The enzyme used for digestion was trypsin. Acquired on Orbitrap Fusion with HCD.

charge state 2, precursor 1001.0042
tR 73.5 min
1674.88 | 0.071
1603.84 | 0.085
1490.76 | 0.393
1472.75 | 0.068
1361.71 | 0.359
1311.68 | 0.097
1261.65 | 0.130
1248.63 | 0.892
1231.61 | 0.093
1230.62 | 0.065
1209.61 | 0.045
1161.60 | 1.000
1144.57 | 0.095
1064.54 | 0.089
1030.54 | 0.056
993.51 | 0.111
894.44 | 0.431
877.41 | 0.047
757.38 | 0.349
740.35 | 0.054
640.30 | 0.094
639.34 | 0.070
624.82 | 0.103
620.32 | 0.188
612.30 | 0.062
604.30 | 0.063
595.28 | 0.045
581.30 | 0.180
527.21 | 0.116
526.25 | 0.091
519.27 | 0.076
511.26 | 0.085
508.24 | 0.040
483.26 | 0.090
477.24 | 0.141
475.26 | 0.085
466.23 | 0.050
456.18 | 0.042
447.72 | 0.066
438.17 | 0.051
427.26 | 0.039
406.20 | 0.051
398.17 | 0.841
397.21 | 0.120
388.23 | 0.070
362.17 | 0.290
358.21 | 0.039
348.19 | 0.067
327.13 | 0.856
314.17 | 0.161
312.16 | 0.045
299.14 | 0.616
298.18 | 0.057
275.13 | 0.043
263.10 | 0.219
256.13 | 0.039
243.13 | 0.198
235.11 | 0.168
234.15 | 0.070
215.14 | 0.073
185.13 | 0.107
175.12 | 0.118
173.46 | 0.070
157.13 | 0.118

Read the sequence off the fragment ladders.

In neutral form, the 2+ precursor at m/z 1001.0042 has a mass of 1999.994 Da.

y-ion ladder, read starting at the C-terminus, from H2O plus a proton (19.018):
y1 175.12: +156.10 = R
y? 388.23: +213.11 = a gap (could be G + R, or N + V, in either order)
y? 519.27: +131.04 = M
y? 620.32: +101.05 = T
y? 757.38: +137.06 = H
y? 894.44: +137.06 = H
y? 993.51: +99.07 = V
y? 1064.54: +71.03 = A
y? 1161.60: +97.06 = P
y? 1248.63: +87.03 = S
y? 1361.71: +113.08 = L/I
y? 1490.76: +129.05 = E
y? 1603.84: +113.08 = L/I
y? 1674.88: +71.04 = A
Final y -> MH+: 326.12 = perhaps Y + Y

b series, reading in from the N-terminus, initial value a proton (1.007):
b2 327.13: +326.12 = perhaps Y + Y
b3 398.17: +71.04 = A
b4 511.26: +113.09 = L/I
b5 640.30: +129.04 = E

That gives {326.12}ALELSPAVHHTM{213.11}R; these steps do not settle the rest. Each L may be isoleucine.

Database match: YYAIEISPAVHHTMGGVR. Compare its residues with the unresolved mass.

YY weighs 326.127, for the gap of 326.12.
GGV weighs 213.111, for the gap of 213.11.
The peptide's calculated mass is 1999.994 Da.

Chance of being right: 99%
Ion assignments: 157.13 -> internal-AI-28, 175.12 -> y1, 185.13 -> internal-AI, 215.14 -> internal-IE-28, 235.11 -> internal-YA, 243.13 -> internal-IE, 256.13 -> internal-SPA, 275.13 -> internal-HH, 298.18 -> internal-ISP, 299.14 -> a2, 314.17 -> internal-AIE, 327.13 -> b2, 348.19 -> internal-YAI, 388.23 -> y4, 398.17 -> b3, 427.26 -> internal-AIEI, 477.24 -> internal-YAIE, 483.26 -> a4, 511.26 -> b4, 519.27 -> y5, 581.30 -> y11^2, 612.30 -> a5, 620.32 -> y6, 624.82 -> y12^2, 640.30 -> b5, 740.35 -> y7-17, 757.38 -> y7, 877.41 -> y8-17, 894.44 -> y8, 993.51 -> y9, 1064.54 -> y10, 1144.57 -> y11-17, 1161.60 -> y11, 1230.62 -> y12-18, 1231.61 -> y12-17, 1248.63 -> y12, 1361.71 -> y13, 1472.75 -> y14-18, 1490.76 -> y14, 1603.84 -> y15, 1674.88 -> y16